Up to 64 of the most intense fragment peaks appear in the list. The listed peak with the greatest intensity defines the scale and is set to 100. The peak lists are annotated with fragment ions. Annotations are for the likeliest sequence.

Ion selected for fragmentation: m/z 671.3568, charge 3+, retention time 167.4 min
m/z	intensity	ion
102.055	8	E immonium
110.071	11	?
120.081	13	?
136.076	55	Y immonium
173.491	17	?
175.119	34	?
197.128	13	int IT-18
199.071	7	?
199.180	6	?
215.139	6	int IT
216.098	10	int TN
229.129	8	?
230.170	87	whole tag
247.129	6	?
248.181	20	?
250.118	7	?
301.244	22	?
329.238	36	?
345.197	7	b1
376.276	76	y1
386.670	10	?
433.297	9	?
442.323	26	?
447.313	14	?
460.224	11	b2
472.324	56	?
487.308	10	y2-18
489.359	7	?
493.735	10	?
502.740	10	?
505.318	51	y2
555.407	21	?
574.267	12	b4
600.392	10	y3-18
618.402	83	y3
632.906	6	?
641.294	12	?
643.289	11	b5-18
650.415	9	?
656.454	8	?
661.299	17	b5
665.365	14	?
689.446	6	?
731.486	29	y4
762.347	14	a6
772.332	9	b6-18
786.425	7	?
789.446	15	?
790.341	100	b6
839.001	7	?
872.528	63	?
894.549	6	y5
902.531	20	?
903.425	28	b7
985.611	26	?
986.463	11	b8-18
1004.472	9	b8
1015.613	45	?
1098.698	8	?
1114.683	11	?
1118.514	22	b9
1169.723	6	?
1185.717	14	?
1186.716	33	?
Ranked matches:
  (+229.16)-DDGGSEITNYILEK(+229.16), probability 50%
  (+229.16)-DDGGSEITNYIIEK(+229.16), probability 50%
Precursor neutral mass: 2011.049 Da

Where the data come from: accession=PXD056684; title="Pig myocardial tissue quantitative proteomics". Taxonomy: Sus scrofa domesticus. Sample conditions: strain: Large White; material: myocardial tissue. Proteolysis was carried out with trypsin. MS2 spectra: HCD, acquired on Orbitrap Fusion.